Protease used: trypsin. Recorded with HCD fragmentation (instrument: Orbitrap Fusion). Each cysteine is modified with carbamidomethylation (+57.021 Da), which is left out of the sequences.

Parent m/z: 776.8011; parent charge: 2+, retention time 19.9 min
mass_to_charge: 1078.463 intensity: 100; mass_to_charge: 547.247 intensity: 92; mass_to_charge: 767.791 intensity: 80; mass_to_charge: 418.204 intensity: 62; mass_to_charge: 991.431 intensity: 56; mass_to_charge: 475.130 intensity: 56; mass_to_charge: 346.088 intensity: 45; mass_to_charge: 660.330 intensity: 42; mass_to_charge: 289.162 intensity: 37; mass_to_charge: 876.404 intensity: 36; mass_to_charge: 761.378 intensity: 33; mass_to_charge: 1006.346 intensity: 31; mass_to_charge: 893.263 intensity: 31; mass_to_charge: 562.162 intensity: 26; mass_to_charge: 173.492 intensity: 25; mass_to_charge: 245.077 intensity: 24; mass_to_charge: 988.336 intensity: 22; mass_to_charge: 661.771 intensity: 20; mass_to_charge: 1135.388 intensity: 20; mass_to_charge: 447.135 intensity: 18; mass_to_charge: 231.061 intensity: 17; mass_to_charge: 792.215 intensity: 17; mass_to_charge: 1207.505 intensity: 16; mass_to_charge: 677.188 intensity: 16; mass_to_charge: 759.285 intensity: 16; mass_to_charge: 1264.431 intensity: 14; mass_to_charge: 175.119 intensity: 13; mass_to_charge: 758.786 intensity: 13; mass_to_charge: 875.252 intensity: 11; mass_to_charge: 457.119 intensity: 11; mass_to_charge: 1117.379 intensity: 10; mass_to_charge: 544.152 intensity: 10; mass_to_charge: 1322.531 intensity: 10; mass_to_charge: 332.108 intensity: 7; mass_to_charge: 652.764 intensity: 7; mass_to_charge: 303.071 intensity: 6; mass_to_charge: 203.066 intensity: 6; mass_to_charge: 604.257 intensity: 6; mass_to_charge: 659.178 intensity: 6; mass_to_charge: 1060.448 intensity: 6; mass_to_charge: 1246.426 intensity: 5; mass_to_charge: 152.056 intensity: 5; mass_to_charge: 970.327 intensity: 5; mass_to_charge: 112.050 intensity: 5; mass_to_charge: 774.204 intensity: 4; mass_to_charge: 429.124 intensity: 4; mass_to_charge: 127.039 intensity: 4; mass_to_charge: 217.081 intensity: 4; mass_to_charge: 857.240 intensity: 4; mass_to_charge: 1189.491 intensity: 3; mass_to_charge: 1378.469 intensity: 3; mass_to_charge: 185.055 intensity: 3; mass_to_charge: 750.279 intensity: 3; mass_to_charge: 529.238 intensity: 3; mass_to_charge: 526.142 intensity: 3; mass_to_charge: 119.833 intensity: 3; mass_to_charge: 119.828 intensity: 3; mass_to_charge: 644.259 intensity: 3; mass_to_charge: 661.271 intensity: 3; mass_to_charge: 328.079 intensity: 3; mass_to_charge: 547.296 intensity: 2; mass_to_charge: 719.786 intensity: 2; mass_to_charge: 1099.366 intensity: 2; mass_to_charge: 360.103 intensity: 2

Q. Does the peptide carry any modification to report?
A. No.

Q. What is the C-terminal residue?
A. The residue is arginine (R).

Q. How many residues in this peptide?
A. A total of 13 residues.

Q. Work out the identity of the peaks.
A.
| m/z | ion |
|---|---|
| 1078.463 | y9 |
| 547.247 | y4 |
| 767.791 | prec-18^2 |
| 418.204 | y3 |
| 991.431 | y8 |
| 475.130 | b4 |
| 346.088 | b3 |
| 660.330 | y5 |
| 289.162 | y2 |
| 876.404 | y7 |
| 761.378 | y6 |
| 1006.346 | b9 |
| 893.263 | b8 |
| 562.162 | b5 |
| 245.077 | internal DE |
| 988.336 | b9-18 |
| 661.771 | y11^2 |
| 1135.388 | b10 |
| 447.135 | a4 |
| 231.061 | b2 |
| 792.215 | b7 |
| 1207.505 | y10 |
| 677.188 | b6 |
| 1264.431 | b11 |
| 175.119 | y1 |
| 875.252 | b8-18 |
| 457.119 | b4-18 |
| 1117.379 | b10-18 |
| 544.152 | b5-18 |
| 1322.531 | y11 |
| 332.108 | internal DES |
| 652.764 | y11-18^2 |
| 203.066 | a2 |
| 604.257 | y10^2 |
| 659.178 | b6-18 |
| 1060.448 | y9-18 |
| 1246.426 | b11-18 |
| 774.204 | b7-18 |
| 217.081 | internal ES |
| 1189.491 | y10-18 |
| 1378.469 | b12 |
| 529.238 | y4-18 |
| 328.079 | b3-18 |
| 360.103 | internal DDE |

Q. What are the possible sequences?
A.
  DDDESDDTLEENR (secure, 99%)